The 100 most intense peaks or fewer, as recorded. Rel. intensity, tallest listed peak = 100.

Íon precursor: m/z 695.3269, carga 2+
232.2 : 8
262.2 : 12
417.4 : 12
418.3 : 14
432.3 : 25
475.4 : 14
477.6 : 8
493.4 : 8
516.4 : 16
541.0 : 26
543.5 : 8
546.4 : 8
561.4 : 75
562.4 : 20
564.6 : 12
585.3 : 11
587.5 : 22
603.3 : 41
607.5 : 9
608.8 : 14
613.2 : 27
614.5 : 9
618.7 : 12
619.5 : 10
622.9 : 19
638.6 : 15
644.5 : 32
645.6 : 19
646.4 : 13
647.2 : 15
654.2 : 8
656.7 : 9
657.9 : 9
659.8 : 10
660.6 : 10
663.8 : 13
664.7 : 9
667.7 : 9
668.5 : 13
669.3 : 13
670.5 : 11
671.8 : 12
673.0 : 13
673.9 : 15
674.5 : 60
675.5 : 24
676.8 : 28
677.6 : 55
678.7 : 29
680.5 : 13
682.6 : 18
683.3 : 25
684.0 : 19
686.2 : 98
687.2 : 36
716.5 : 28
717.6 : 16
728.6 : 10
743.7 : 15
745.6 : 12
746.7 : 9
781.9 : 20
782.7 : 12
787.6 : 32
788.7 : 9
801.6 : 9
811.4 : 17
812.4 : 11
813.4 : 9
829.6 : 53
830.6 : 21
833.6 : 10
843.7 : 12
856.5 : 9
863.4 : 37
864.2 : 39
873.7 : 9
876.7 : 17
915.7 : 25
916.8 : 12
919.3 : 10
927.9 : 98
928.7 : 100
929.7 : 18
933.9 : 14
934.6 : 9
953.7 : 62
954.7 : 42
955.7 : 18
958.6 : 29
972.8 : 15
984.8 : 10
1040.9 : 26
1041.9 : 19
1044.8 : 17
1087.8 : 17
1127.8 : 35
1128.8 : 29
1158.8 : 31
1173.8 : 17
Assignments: 232.2 = y2, 432.3 = y4, 475.4 = b4, 561.4 = y5, 562.4 = y5 isotope, 585.3 = b5-H2O, 603.3 = b5, 674.5 = y6, 675.5 = y6 isotope, 686.2 = p-H2O++, 716.5 = b6, 717.6 = b6 isotope, 787.6 = y7, 788.7 = y7 isotope, 829.6 = b7, 830.6 = b7 isotope, 915.7 = y8, 916.8 = y8 isotope, 958.6 = b8, 1044.8 = y9, 1158.8 = b10, 1173.8 = y10
Top hit: SEEEQLIEEAGR, almost certain, 99%
PTMs: none
Elemental formula: C56H92N16O25
Calculated monoisotopic mass: 1388.6420 Da
Precursor error: -1.9 ppm
Matched intensity: 31%
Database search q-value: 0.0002
Residues the ladder does not order: S1-E2, E9-A10, G11-R12

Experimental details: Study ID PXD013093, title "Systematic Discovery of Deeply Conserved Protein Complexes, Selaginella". This one is from Selaginella moellendorffii. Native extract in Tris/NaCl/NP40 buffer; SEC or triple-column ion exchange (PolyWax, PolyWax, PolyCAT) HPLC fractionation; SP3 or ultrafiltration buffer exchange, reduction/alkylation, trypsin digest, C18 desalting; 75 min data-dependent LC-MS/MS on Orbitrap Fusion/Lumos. Conditions of this sample: run type: fraction series; material: green tissue; extract: native protein extract, size exclusion chromatography; fraction: SEC fraction 04. Protease for the digest: trypsin. What were the spectra measured on? Orbitrap Fusion Lumos. Expect fragment mass errors of up to 0.5 m/z.